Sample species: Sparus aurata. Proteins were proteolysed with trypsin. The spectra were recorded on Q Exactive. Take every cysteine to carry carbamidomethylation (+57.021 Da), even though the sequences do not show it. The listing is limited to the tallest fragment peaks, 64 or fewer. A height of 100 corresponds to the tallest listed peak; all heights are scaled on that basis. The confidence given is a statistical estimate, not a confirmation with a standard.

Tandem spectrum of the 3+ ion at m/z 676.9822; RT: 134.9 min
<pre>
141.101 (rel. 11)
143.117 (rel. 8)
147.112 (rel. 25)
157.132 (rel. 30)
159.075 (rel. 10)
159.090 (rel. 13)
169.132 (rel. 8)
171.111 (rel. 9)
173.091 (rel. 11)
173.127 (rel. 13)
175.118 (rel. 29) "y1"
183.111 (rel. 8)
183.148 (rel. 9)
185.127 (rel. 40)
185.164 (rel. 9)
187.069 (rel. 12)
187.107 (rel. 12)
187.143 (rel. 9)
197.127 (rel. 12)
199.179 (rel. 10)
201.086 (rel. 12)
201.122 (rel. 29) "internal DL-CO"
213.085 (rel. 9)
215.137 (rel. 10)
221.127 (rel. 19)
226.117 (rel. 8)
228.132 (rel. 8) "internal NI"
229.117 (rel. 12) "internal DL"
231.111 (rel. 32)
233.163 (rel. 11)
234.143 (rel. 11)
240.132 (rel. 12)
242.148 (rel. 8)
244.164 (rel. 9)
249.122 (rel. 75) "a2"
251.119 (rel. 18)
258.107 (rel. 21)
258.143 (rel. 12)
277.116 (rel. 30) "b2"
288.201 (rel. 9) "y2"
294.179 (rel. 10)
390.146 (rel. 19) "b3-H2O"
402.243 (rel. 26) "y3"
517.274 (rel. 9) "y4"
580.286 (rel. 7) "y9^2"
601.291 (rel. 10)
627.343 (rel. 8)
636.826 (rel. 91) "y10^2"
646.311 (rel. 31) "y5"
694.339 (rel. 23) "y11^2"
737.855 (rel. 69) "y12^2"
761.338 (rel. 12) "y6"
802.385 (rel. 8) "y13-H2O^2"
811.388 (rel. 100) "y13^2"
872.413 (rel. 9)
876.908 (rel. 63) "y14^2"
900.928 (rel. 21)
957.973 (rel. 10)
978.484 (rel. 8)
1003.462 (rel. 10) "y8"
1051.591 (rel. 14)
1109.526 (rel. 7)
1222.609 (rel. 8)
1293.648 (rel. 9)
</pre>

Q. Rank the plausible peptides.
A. EFMFSDLRELDEDNIR
Conf.: 99%
Could also be: none

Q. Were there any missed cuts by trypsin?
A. Missed cleavages: 1; C-terminal to R8.

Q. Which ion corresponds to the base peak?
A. m/z 811.388 is labelled y13^2, which refers to the last 13 residues (FSDLRELDEDNIR), charge 2+.